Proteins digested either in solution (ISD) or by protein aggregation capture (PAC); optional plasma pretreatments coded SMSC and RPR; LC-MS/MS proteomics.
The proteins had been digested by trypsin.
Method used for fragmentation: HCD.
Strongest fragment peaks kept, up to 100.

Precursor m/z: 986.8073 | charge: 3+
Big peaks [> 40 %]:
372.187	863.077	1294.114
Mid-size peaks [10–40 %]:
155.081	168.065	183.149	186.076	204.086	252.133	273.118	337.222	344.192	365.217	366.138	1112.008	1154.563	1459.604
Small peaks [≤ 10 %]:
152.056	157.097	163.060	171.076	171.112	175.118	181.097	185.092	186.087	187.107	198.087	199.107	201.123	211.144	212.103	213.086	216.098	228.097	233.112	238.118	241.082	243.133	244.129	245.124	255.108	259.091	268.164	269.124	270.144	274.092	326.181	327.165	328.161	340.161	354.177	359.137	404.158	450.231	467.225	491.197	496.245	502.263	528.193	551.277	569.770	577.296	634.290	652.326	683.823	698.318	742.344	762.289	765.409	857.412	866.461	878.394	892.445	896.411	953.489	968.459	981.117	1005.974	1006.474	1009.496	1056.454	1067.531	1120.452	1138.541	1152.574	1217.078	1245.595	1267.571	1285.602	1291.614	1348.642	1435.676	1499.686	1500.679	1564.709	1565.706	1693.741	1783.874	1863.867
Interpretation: SGAGVPGPLPDFGLEESGHSNSTITTSSTR
ID confidence: 99%
Competing matches: none in contention
Theoretical neutral mass: 2957.4003 Da
Share of listed intensity explained: 49%
Cleavages seen: 22 of 29
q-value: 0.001
Observed mass: 2957.400 Da
Specificity: one end was not made by the enzyme
Matched peaks:
175.118  y1
186.087  internal-GAG
198.087  b3-H2O
216.098  b3
245.124  a4
252.133  internal-PGP
255.108  b4-H2O
268.164  internal-GPL
273.118  b4
344.192  a5
354.177  b5-H2O
365.217  internal-PGPL
372.187  b5
450.231  y4
551.277  y5
577.296  internal-PGPLPD
652.326  y6
765.409  y7
866.461  y8
953.489  y9
1005.974  y19++
1006.474  y19++ M+1
1067.531  y10
1112.008  y21++
1152.574  b13
1154.563  y11
1217.078  y23++
1245.595  y24++
1285.602  y25-NH3++
1291.614  y12
1294.114  y25++
1348.642  y13
1435.676  y14
1564.709  y15
1565.706  y15 M+1
1863.867  y18